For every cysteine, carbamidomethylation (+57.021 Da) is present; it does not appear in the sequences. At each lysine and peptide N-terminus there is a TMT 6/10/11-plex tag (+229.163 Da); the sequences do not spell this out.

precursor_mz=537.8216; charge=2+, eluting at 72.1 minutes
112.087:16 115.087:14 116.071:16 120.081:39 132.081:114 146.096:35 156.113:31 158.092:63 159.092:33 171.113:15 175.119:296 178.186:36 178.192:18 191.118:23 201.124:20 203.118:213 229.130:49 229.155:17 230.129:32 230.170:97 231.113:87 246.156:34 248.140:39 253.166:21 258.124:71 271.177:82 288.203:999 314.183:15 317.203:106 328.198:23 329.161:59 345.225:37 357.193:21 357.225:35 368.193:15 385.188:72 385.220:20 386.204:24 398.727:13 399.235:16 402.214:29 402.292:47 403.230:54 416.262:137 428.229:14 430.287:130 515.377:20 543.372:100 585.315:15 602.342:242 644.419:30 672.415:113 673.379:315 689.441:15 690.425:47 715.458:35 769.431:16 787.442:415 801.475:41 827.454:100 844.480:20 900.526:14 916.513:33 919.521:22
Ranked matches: {"SILEN[+0.9840]LR": "likely", "SLLEDIR": "long shot"}
The fragments do not clearly separate these candidates.
Assigned peaks (first sequence):
112.087,R-NH3 immonium
158.092,y1-NH3+
175.119,y1+
230.170,intact tag
258.124,y4-NH3++
271.177,y2-NH3+
288.203,y2+
317.203,b1+
385.220,y3-H2O+
386.204,y3-NH3+
402.292,a2+
403.230,y3+
430.287,b2+
515.377,a3+
543.372,b3+
644.419,a4+
672.415,b4+
769.431,b5-H2O+
787.442,b5+
900.526,b6+

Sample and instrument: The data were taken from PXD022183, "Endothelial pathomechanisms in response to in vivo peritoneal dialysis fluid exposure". The sample comes from Homo sapiens. The proteins had been digested by trypsin. Acquired on Q Exactive with HCD.